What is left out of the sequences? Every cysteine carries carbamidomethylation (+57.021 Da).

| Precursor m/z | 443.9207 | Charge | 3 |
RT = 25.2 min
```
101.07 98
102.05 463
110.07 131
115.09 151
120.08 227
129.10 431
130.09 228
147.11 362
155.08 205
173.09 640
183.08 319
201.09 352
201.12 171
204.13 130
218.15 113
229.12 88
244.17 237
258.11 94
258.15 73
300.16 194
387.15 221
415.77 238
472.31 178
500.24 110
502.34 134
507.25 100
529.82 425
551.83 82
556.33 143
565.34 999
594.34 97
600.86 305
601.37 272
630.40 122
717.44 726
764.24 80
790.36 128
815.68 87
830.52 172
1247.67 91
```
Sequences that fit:
* [Acetyl]-SAADLISQARKK, very high
Formula: C56H100N18O19
Theoretical neutral mass: 1328.7412 Da
Precursor mass error: -0.7 ppm
Explained intensity: 75%
Protein match: Dihydropyrimidinase-related protein 3 (DPYSL3, Q14195)
Position in protein: 259-270
Fragment ions:
565.34 y10(2+)
717.44 y6
173.09 a2
102.05 a1
129.10 y1-18
529.82 y9(2+)
147.11 y1
201.09 b2
183.08 b2-18
600.86 y11(2+)
415.77 y7(2+)
130.09 y1-17
387.15 b4
300.16 internal-ADL
472.31 y8(2+)
830.52 y7
201.12 internal-IS
502.34 y4
630.40 y5
500.24 b5
101.07 imm(Q)
258.11 internal-AAD
229.12 internal-DL

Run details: This one is from Homo sapiens. Enzyme: trypsin. These are HCD spectra.